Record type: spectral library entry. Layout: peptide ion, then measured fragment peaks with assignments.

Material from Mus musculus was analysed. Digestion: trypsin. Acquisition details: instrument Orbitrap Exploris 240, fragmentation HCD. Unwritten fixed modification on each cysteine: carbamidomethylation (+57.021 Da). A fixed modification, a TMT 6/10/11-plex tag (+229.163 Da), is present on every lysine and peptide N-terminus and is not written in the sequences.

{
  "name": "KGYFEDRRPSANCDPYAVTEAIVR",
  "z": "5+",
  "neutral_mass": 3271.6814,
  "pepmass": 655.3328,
  "mzs": [136.074, 143.116, 175.116, 203.099, 231.094, 233.125, 257.157, 274.183, 302.130, 387.265, 458.301, 479.212, 503.761, 504.012, 517.015, 521.520, 521.771, 535.263, 535.514, 536.724, 539.265, 539.516, 539.767, 542.308, 563.779, 564.030, 564.310, 583.646, 587.343, 597.545, 597.796, 599.820, 608.318, 617.652, 621.659, 627.333, 646.013, 650.343, 666.643, 671.344, 680.679, 686.351, 688.387, 689.018, 695.024, 713.014, 713.344, 718.683, 719.018, 722.042, 745.695, 751.369, 787.454, 796.391, 805.723, 820.069, 829.401, 858.490, 999.462, 1021.551, 1069.512, 1078.025, 1118.601, 1198.630],
  "intensities": [122, 38, 148, 47, 51, 56, 51, 38, 78, 62, 249, 192, 58, 42, 35, 92, 52, 34, 34, 86, 54, 853, 671, 103, 117, 83, 123, 33, 237, 64, 62, 181, 42, 47, 80, 42, 63, 33, 52, 38, 33, 56, 559, 37, 90, 122, 313, 62, 1000, 33, 42, 113, 233, 154, 154, 68, 89, 260, 47, 73, 61, 41, 81, 101],
  "label": ["imm Y", "", "y_1", "int. TE-28", "int. TE", "", "y_2-17", "y_2", "int. TEA", "y_3", "y_4", "", "", "", "", "", "", "", "", "", "", "", "", "b_5(2+)", "", "", "", "", "y_5", "", "", "b_6(2+)", "y_11-18(2+)", "", "", "b_12(3+)", "", "", "", "", "b_13(3+)", "", "y_6", "", "", "", "", "", "b_14(3+)", "", "", "b_15(3+)", "y_7", "", "b_16(3+)", "", "b_17(3+)", "y_8", "", "y_9", "b_14-17(2+)", "b_14(2+)", "y_10", "b_6"]
}
How sure: 99%

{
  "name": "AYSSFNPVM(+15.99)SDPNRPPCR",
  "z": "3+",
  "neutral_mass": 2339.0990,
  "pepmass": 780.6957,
  "mzs": [112.085, 120.079, 136.074, 169.131, 175.116, 197.125, 212.100, 230.166, 262.115, 273.208, 301.202, 351.172, 368.199, 373.148, 403.219, 427.202, 432.195, 436.269, 440.210, 447.715, 448.723, 464.264, 469.216, 482.217, 506.236, 512.220, 529.247, 551.294, 553.735, 610.330, 620.315, 631.320, 638.325, 668.319, 689.326, 694.334, 722.328, 740.338, 745.681, 753.689, 757.396, 759.361, 767.379, 782.359, 785.390, 805.429, 836.405, 854.414, 871.437, 879.410, 896.437, 899.431, 906.911, 988.440, 1024.459, 1059.477, 1059.977, 1067.554, 1081.465, 1095.550, 1164.502, 1181.528, 1360.619, 1380.641],
  "intensities": [58, 161, 35, 73, 166, 39, 36, 155, 39, 63, 114, 28, 84, 26, 40, 32, 36, 45, 99, 48, 1000, 95, 41, 35, 33, 77, 379, 110, 28, 47, 82, 27, 275, 35, 47, 38, 30, 130, 31, 23, 112, 215, 37, 74, 271, 40, 74, 104, 110, 324, 211, 541, 23, 28, 25, 32, 75, 65, 44, 43, 92, 25, 39, 94],
  "label": ["imm R-17", "imm F", "imm Y", "int. PV-28", "y_1", "int. PV", "int. NP", "whole tag", "int. FN", "a_1", "b_1", "", "int. PNR", "", "", "", "y_3", "a_2", "y_7-17(2+)", "", "y_7(2+)", "b_2", "", "", "y_8(2+)", "y_4-17", "y_4", "b_3", "", "a_4", "b_4-18", "", "b_4", "y_5-17", "", "", "int. PNRPPC", "", "", "", "a_5", "p-64(3+)", "b_5-18", "y_6-17", "b_5", "", "", "", "a_6", "y_7-17", "y_7", "b_6", "", "", "", "", "", "a_8", "y_9-17", "b_8", "", "y_10-64", "", "b_11-64"]
}
How sure: 99%